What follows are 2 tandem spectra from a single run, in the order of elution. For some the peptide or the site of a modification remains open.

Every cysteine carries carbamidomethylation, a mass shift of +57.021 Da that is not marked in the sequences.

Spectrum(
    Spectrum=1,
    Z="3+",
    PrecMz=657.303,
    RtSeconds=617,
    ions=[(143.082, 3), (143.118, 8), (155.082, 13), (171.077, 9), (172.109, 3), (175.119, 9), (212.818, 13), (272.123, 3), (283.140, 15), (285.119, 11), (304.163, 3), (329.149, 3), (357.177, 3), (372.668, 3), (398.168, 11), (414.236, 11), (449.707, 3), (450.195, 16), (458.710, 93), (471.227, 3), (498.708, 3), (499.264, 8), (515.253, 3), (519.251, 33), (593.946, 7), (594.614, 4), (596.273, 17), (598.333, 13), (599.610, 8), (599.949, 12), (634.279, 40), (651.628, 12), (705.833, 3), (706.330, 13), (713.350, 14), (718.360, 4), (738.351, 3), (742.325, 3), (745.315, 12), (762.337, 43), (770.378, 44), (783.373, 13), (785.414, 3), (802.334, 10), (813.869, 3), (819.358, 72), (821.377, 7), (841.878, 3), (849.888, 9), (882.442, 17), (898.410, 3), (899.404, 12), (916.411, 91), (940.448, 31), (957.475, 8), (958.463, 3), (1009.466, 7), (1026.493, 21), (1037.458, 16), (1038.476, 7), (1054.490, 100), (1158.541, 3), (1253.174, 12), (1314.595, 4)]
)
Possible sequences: unassigned

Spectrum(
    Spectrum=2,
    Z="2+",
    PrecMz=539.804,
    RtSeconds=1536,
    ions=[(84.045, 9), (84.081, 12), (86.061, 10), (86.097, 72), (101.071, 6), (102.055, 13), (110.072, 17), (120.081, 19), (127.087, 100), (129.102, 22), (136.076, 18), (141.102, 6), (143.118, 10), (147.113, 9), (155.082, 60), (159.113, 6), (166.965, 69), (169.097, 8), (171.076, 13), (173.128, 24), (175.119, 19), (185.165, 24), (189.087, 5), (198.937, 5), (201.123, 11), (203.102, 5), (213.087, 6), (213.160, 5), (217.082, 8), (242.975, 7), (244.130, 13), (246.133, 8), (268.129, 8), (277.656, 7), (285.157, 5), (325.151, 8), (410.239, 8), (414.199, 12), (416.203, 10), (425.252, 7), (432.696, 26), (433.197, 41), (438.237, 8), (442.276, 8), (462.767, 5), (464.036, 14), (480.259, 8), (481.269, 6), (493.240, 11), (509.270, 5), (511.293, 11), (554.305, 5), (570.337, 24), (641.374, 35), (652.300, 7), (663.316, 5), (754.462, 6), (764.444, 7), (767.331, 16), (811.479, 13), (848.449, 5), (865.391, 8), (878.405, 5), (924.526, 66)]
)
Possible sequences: no confident match

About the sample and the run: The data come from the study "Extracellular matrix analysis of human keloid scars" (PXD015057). Organism of origin: Homo sapiens. Sample conditions: material: dermis (de-epithelialized skin); extract: 0.5 M sodium chloride (loosely bound ECM fraction). Digestion of the proteins employed trypsin. The measurements were made on Q Exactive.